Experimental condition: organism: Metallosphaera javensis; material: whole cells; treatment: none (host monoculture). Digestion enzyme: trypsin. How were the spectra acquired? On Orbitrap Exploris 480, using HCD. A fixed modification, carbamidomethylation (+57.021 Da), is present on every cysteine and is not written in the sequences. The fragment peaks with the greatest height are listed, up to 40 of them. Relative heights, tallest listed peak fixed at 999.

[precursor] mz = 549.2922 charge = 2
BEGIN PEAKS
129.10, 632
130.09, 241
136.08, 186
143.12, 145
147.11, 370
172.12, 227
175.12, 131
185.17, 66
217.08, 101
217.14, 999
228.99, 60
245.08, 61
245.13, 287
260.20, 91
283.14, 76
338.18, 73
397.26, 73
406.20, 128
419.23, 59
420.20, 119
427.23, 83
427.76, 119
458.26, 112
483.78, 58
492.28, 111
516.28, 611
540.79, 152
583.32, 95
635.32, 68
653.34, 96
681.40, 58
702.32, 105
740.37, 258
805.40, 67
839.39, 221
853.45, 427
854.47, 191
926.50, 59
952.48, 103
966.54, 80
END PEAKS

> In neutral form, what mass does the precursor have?
1096.570 Da, obtained as 2 × (m/z − 1.00728).

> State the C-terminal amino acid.
Residue: lysine (K).

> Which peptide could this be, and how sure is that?
1. MILSHPNASK: 0.99

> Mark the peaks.
129.10 y1-H2O, 130.09 y1-NH3, 147.11 y1, 217.14 a2, 245.13 b2, 283.14 int(PNA), 338.18 int(LSH), 419.23 y4, 420.20 int(HPNA), 427.23 y8^2, 483.78 y9^2, 516.28 y5, 540.79 prec-NH3^2, 635.32 y6-H2O, 653.34 y6, 740.37 y7, 853.45 y8, 966.54 y9

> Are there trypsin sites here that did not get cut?
No.

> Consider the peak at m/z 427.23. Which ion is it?
m/z 427.23 = y8^2; the last 8 residues (LSHPNASK), charge 2+.

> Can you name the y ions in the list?
y1, y4, y5, y6, y7, y8 and y9.

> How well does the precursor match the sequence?
A theoretical m/z of 549.2922 puts the error at -0.1 ppm.